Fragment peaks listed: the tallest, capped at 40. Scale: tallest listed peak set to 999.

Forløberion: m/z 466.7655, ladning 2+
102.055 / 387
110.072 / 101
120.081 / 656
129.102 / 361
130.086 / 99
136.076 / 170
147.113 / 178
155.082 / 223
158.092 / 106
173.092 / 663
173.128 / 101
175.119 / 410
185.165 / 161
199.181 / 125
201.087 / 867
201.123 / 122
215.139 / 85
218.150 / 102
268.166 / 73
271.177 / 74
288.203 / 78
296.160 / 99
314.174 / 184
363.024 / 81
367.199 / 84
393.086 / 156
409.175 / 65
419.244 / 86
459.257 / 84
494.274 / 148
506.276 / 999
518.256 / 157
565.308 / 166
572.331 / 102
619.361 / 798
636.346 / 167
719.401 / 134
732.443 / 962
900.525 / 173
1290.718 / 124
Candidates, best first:
1. AELLSMLR: 0.99
Mods: none; Precursor mass error: +0.4 ppm; Explained intensity: 60%; Bonds covered: 6 of 7; Protein match: TPR-repeat-containing chaperone protein DNAJ, putative (Tb07.28B13.340, Q57WH8); Protein's organism: Trypanosoma brucei; Neutral mass: 931.516 Da; Stretches of unproven order: A1-E2
Matched peaks: 506.276 y4; 732.443 y6; 201.087 b2; 619.361 y5; 173.092 a2; 175.119 y1; 102.055 imm E; 314.174 b3; 201.123 internal-LS; 158.092 y1-NH3; 173.128 internal-LS-CO; 296.160 b3-H2O; 419.244 y3; 288.203 y2; 271.177 y2-NH3

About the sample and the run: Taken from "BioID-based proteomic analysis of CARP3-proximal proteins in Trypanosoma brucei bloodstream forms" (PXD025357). The origin of the sample is Trypanosoma brucei. Conditions of this sample: material: cells; time: bloodstream form. Protein cleavage by trypsin. Recorded on Q Exactive. The peak lists were processed by MaxQuant, which moves fragments of known charge to their 1+ m/z.